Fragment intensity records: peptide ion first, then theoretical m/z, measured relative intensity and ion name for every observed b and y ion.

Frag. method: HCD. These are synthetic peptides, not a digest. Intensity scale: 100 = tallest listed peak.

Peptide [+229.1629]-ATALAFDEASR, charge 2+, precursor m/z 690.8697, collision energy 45
* 175.119 (100%) = y1
* 462.231 (85%) = y4
* 473.292 (77%) = b3
* 301.207 (60%) = b1
* 586.376 (58%) = b4
* 333.188 (55%) = y3
* 402.255 (53%) = b2
* 657.413 (41%) = b5
* 262.151 (19%) = y2
* 919.509 (13%) = b7
* 577.258 (7%) = y5
* 795.363 (6%) = y7
* 724.326 (4%) = y6
* 804.482 (4%) = b6
* 979.484 (4%) = y9
* 1080.532 (4%) = y10
* 908.447 (3%) = y8
* 1048.551 (2%) = b8
* 1206.620 (2%) = b10

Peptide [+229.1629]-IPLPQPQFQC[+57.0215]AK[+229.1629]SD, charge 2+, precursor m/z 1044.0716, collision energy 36
* 343.254 (100%) = b1
* 1309.641 (76%) = y9
* 553.391 (36%) = b3
* 655.324 (32%) = y9^2
* 1534.752 (28%) = y11
* 1084.529 (22%) = y7
* 809.402 (19%) = y5
* 440.307 (17%) = b2
* 767.880 (16%) = y11^2
* 1744.889 (16%) = y13
* 778.502 (14%) = b5
* 937.461 (14%) = y6
* 649.372 (13%) = y4
* 578.335 (10%) = y3
* 872.948 (10%) = y13^2
* 934.037 (6%) = b12^2
* 1212.588 (5%) = y8
* 1438.771 (4%) = b10
* 1437.699 (3%) = y10

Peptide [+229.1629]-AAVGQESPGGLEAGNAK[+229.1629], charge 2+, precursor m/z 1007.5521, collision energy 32
* 471.313 (100%) = b3
* 372.244 (97%) = b2
* 785.435 (90%) = b6
* 872.468 (89%) = b7
* 1142.637 (85%) = y10
* 301.207 (62%) = b1
* 689.414 (58%) = y5
* 376.276 (55%) = y1
* 1229.669 (48%) = y11
* 618.377 (47%) = y4
* 656.393 (45%) = b5
* 447.313 (35%) = y2
* 528.334 (31%) = b4
* 818.457 (28%) = y6
* 1543.791 (17%) = y14
* 561.356 (16%) = y3
* 1325.690 (16%) = b12
* 988.562 (13%) = y8
* 1045.584 (13%) = y9
* 1358.711 (12%) = y12
* 1196.647 (11%) = b11
* 571.822 (9%) = y10^2
* 931.541 (8%) = y7
* 1396.727 (8%) = b13
* 1026.542 (6%) = b9